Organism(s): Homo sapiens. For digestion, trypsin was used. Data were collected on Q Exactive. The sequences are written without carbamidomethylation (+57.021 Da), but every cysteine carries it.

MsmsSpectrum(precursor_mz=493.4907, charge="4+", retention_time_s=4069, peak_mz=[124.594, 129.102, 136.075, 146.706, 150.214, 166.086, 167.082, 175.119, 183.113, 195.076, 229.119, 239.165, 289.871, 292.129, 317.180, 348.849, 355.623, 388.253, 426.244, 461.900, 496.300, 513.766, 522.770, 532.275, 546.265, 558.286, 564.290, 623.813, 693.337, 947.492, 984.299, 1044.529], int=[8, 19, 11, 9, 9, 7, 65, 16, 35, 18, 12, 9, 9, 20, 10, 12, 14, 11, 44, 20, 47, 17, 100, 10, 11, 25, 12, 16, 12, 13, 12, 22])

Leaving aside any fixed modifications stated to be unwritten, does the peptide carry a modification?
Yes: phosphorylation on S2.

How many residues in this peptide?
It has 18 residues.

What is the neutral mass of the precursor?
A neutral mass of 1969.934 Da follows from (m/z − 1.00728) × 4.

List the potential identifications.
- LS(ph)PPLHMAPGAGEHHLAR	0.99

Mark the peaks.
[(175.119, "y1"), (183.113, "b2-H3PO4"), (317.180, "y5^2+"), (348.849, "y10^3+"), (461.900, "y13^3+"), (496.300, "y4"), (513.766, "y10-H2O^2+"), (522.770, "y10^2+"), (558.286, "y11^2+"), (564.290, "y16^3+"), (623.813, "y12^2+"), (947.492, "y9"), (1044.529, "y10")]